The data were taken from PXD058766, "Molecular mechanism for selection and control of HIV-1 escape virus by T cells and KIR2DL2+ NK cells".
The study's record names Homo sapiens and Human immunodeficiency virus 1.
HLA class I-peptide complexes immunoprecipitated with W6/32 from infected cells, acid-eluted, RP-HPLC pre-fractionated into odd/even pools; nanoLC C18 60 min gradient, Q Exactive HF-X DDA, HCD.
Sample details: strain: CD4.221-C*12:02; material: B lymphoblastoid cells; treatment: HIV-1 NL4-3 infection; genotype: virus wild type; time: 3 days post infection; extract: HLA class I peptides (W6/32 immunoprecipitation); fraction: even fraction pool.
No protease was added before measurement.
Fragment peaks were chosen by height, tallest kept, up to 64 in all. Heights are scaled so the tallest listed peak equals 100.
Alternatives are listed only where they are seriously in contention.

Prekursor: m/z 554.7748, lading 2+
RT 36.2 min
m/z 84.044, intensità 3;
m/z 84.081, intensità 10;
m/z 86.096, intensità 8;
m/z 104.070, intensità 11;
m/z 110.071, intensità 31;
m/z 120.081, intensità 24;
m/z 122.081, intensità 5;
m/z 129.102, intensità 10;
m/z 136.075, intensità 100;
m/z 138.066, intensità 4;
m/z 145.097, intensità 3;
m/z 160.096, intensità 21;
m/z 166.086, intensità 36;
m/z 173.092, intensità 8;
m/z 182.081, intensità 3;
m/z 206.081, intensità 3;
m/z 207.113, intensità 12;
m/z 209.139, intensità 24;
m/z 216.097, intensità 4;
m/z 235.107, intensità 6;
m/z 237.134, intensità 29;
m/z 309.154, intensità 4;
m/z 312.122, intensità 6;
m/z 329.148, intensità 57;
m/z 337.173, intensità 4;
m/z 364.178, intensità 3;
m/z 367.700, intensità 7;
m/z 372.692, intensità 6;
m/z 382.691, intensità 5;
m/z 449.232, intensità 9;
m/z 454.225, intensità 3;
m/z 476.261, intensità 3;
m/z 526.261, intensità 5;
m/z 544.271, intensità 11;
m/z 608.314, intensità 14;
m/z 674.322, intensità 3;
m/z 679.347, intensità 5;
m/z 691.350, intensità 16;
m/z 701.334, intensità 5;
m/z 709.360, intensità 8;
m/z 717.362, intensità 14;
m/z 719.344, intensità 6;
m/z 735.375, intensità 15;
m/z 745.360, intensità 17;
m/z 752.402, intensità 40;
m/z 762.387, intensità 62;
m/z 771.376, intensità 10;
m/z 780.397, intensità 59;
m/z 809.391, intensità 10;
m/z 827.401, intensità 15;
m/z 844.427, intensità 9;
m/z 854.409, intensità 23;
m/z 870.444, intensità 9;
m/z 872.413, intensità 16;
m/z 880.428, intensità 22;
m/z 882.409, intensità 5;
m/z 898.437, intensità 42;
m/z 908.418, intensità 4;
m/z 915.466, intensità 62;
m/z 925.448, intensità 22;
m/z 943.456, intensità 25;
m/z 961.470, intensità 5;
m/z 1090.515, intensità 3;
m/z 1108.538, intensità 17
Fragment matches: Imm-E-H2O (84.044), Imm-K-NH3 (84.081), Imm-H (110.071), Imm-F (120.081), Imm-Y (136.075), int(TA-CO) (145.097), y1 (166.086), int(TA) (173.092), int(AY-CO) (207.113), a2 (209.139), int(NT) (216.097), int(AY) (235.107), b2 (237.134), y2 (329.148), b4-H2O (476.261), b5 (608.314), b6-H2O (691.350), b6 (709.360), a7 (752.402), b7-H2O (762.387), b7 (780.397), y7-H2O (854.409), y7 (872.413), a8 (915.466), b8-H2O (925.448), b8 (943.456), p (1108.538)
Call: HVKENTAYF 99%
Modified residues: none; Error: +0.1 ppm; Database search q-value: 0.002; Protein: Microtubule-actin cross-linking factor 1, isoforms 1/2/3/4/5 (MACF1, Q9UPN3); Protein positions: 781-789; Taxon: Homo sapiens; Neutral mass: 1107.535 Da; Residues whose order the peaks leave open: H1-V2, K3-N5